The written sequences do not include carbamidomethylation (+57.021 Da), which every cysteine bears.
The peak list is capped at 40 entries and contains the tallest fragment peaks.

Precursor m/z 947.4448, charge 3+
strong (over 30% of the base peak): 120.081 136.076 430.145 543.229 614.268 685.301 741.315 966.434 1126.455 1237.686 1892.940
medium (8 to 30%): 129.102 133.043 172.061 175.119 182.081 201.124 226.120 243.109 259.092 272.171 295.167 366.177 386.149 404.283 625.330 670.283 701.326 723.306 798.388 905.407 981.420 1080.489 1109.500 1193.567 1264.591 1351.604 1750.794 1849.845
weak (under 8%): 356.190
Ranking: {"HSQTTDAPQCPQGTLQVYEGFSLLY": 0.90}
Modified residues: only the fixed ones; Molecular formula: C125H186N32O42S; Calculated mass: 2839.3123 Da; Intensity explained: 47%; Bonds covered: 8 of 24; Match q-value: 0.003; Protein match: Collagen alpha-5(IV) chain (COL4A5, P29400); Species: Homo sapiens; Order not shown by the fragments: H1-D6, P8-Q9, P11-Q16, Y18-L23
Marked peaks:
120.081	imm. F
133.043	imm. C(cam)
136.076	imm. Y
182.081	y1
201.124	internal SL
226.120	internal PQ
295.167	y2
386.149	internal PQC
625.330	internal PQGTLQ
670.283	b6
723.306	b7-18
741.315	b7
966.434	b9
1126.455	b10
1264.591	b23-18(2+)
1750.794	b16
1849.845	b17

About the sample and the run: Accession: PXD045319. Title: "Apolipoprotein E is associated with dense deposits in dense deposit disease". The sample originates from Homo sapiens. Proteins were cut into peptides with trypsin.